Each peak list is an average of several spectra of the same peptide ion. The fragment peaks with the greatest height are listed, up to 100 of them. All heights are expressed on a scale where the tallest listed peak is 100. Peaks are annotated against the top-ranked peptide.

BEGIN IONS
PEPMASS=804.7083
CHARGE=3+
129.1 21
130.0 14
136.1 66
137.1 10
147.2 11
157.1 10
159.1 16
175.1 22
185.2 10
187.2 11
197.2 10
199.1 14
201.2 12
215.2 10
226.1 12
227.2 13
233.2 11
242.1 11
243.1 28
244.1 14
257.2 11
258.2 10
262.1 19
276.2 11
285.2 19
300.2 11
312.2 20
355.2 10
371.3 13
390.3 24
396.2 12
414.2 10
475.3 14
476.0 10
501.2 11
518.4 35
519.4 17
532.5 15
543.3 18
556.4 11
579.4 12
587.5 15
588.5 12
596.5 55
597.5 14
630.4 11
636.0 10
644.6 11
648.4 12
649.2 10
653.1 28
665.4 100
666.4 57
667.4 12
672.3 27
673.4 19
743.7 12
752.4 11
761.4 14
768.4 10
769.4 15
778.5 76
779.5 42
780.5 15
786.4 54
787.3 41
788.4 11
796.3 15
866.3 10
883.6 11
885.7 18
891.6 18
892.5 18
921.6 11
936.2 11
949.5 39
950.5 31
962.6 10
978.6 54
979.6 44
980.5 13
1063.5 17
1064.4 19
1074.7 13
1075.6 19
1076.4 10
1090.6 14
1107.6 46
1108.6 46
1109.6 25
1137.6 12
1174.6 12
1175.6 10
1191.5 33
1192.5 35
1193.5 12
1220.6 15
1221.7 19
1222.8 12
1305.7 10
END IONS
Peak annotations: y1 +R = 175.1; y2 +S = 262.1; y3 +Q = 390.3; y4 +Q = 518.4; y5 +F = 665.4; y6 +L = 778.5; y7 +L = 891.6; y8 +S = 978.6; y9 +E = 1107.6; y10 +L = 1220.6; b2 +HF = 285.2; b3 +E = 414.2; b4 +E = 543.3; b5 +E = 672.3; b6 +N = 786.4; b7 +Y = 949.5; b7²⁺ = 475.3; b8 +N = 1063.5; b8²⁺ = 532.5; b9 +Q[+0.9840] = 1192.5; b9²⁺ = 596.5; b10 +L = 1305.7; y5-NH3 = 648.4; b3-H2O = 396.2; b6-NH3 = 769.4; b9-H2O = 1174.6; a2 = 257.2; b12²⁺ or y6-NH3 = 761.4; imm(Y) = 136.1; y5 isotope = 666.4; y6 isotope = 779.5; b9-H2O isotope = 1175.6; b9 isotope = 1193.5
Interpretation: HFEEENYNQ[+0.9840]LESLLFQQSR - tentative, 40%; else HFEEENYN[+0.9840]QLESLLFQQSR - tentative, 40%; else HFEEEN[+0.9840]YNQLESLLFQQSR - speculative, 15%; else HFEEENYNQLESLLFQ[+0.9840]QSR - speculative, 5%
The peaks do not settle the modification site.

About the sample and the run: Material from Zea mays was analysed. Fragmentation mode: HCD. Fragment m/z values are accurate only to about 0.5.